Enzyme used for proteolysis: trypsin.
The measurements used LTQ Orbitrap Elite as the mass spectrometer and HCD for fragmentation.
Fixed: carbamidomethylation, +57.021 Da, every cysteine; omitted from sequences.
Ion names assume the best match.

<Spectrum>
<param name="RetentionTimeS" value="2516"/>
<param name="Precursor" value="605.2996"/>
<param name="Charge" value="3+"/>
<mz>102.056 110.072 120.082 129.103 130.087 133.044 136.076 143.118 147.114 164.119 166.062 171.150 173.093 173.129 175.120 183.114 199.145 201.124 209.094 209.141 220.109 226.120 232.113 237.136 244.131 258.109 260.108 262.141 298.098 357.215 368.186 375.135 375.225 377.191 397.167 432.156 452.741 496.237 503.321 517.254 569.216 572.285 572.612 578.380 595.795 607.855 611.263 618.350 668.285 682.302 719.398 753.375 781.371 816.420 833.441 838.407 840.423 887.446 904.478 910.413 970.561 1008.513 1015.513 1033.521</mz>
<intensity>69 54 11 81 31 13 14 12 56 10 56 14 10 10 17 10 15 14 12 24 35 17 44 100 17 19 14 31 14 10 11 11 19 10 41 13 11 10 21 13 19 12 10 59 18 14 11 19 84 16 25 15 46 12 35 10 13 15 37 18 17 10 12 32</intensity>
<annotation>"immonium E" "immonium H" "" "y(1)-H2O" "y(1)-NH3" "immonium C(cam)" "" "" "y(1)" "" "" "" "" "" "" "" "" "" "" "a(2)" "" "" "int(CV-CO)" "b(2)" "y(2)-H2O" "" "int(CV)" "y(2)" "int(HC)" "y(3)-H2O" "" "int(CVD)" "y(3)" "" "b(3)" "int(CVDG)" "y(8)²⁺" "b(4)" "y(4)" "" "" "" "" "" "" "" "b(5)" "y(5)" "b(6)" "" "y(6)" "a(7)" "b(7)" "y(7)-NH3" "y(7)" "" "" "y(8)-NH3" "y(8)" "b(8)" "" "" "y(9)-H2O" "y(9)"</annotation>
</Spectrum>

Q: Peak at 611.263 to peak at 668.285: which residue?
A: Here the gap is 57.022, a match for glycine (G) with its residue mass of 57.021.

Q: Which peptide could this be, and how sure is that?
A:
#1 VHCVDGIEANTDKIDK - very high